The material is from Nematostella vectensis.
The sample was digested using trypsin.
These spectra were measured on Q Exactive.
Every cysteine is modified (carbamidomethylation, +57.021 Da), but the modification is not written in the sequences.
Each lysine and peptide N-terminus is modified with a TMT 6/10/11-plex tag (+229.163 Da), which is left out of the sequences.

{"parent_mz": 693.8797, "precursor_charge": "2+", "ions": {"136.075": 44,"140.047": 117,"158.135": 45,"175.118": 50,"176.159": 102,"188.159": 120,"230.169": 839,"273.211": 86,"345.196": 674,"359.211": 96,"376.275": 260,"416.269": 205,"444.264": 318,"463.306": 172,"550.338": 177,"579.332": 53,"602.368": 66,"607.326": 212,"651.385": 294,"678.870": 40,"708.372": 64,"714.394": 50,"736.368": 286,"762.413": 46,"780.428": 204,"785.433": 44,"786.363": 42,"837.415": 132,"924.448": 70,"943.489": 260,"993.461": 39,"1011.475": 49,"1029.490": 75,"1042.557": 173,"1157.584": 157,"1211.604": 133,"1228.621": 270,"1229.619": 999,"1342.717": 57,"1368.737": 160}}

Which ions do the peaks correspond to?
376.28 is y1, 463.31 is y2, 550.34 is y3, 651.39 is y4, 780.43 is y5, 943.49 is y6, 1042.56 is y7, 345.20 is b1, 444.26 is b2, 607.33 is b3, 736.37 is b4, 837.42 is b5, 924.45 is b6, 1011.48 is b7, 762.41 is y5-H2O, 993.46 is b7-H2O, 416.27 is a2, 579.33 is a3, 708.37 is a4, 136.08 is immonium Y, 230.17 is cleaved tag

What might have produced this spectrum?
DVYETSSK (confidence 99%)

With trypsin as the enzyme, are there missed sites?
Zero.

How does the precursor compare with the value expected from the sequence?
Theoretical m/z 693.8795; mass error +0.3 ppm.

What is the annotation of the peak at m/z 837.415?
Ion b5 is the peak at m/z 837.415: the first 5 residues (DVYET), charge 1+.